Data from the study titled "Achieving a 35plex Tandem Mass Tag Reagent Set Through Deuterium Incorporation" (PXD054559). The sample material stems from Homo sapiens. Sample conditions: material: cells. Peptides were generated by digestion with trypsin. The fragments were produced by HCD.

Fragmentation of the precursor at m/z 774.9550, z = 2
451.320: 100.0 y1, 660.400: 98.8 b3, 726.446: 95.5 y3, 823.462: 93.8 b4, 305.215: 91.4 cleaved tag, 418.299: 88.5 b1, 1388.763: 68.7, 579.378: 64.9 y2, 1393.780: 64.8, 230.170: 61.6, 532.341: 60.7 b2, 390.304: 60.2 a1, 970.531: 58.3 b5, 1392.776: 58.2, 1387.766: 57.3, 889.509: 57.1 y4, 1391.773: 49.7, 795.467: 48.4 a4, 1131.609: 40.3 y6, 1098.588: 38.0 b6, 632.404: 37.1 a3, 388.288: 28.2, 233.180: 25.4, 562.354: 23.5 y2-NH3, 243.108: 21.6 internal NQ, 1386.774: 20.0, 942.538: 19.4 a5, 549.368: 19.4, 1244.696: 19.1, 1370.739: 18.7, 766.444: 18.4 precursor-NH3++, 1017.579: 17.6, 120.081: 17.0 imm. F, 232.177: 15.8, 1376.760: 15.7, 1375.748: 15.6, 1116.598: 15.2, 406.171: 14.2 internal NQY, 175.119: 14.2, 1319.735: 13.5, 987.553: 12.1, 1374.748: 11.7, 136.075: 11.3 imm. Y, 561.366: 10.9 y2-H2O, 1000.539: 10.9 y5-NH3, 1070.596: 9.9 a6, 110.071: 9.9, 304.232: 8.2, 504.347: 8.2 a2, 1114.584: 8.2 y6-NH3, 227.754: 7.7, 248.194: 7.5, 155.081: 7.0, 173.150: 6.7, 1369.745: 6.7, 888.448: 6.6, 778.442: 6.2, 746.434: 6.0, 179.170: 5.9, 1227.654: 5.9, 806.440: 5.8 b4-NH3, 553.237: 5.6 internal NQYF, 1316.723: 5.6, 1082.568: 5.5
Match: [TMTpro]-LNQYFQK[TMTpro] (0.99)
Error: -0.2 ppm
Bonds covered: 6 of 6
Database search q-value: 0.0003
Neutral mass: 1547.895 Da
Order not fixed by the main ion series: none